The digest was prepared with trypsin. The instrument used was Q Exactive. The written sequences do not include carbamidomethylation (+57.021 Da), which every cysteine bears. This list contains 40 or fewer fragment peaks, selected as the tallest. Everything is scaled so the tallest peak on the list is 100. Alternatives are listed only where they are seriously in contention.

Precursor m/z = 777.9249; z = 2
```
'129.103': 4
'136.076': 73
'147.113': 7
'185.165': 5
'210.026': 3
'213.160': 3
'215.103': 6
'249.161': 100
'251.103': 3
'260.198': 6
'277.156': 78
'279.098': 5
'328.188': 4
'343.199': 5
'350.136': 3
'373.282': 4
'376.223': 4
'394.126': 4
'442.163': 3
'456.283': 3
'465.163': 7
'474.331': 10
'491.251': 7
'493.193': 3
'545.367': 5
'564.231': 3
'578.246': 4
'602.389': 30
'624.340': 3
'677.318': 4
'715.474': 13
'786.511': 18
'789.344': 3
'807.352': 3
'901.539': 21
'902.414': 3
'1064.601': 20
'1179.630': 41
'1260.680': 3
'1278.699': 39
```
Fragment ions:
- y1-H2O, 129.103
- imm(Y), 136.076
- y1, 147.113
- internal-LV-CO, 185.165
- internal-LV, 213.160
- internal-VD, 215.103
- a2, 249.161
- internal-DY-CO, 251.103
- y2, 260.198
- b2, 277.156
- internal-DY, 279.098
- internal-LVD, 328.188
- internal-IGAT, 343.199
- internal-YDA, 350.136
- y3, 373.282
- b3, 376.223
- internal-DYD, 394.126
- internal-DYDA, 465.163
- y4, 474.331
- b4, 491.251
- internal-VDYD, 493.193
- y5, 545.367
- y6, 602.389
- y7, 715.474
- y8, 786.511
- y9, 901.539
- y10, 1064.601
- y11, 1179.630
- y12-H2O, 1260.680
- y12, 1278.699
Ranking: {"YLVDYDAIGATLIK": "99%"}
Modified residues: none; Chemical formula: C73H115N15O22; Monoisotopic mass: 1553.8341 Da; Intensity explained: 94%; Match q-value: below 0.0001; Precursor neutral mass: 1553.835 Da